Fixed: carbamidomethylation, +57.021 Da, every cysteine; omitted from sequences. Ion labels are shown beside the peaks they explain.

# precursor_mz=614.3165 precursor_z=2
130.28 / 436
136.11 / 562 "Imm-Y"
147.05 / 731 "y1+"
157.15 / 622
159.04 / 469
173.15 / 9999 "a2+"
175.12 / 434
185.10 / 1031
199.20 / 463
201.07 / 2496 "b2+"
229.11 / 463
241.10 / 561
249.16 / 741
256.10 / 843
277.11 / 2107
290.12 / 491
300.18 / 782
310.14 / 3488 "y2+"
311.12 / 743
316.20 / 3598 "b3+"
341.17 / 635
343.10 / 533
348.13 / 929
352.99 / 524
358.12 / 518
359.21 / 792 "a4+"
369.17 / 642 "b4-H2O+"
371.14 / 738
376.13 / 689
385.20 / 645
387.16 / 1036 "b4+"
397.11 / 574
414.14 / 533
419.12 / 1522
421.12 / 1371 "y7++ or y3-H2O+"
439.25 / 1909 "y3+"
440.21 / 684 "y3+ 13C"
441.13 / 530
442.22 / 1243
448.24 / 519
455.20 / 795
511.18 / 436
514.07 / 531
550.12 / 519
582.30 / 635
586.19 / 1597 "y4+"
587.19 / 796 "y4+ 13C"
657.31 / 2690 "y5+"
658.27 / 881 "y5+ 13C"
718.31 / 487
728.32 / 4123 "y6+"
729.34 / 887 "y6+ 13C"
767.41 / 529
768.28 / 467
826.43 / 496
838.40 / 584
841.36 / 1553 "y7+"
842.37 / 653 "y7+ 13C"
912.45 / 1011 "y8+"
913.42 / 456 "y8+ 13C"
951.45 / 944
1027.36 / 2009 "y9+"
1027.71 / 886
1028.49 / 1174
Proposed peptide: SLDALAAFEYK
Certainty: 0.99
Elemental formula: C57H86N12O18 | Observed mass: 1226.618 Da

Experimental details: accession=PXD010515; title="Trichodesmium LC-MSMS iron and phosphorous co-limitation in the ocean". Organism(s): Trichodesmium erythraeum IMS101. Sample details: strain: IMS101. Cleaved with trypsin. Instrument: Orbitrap Fusion. Fragment masses are of low resolution, good to about 0.5 m/z.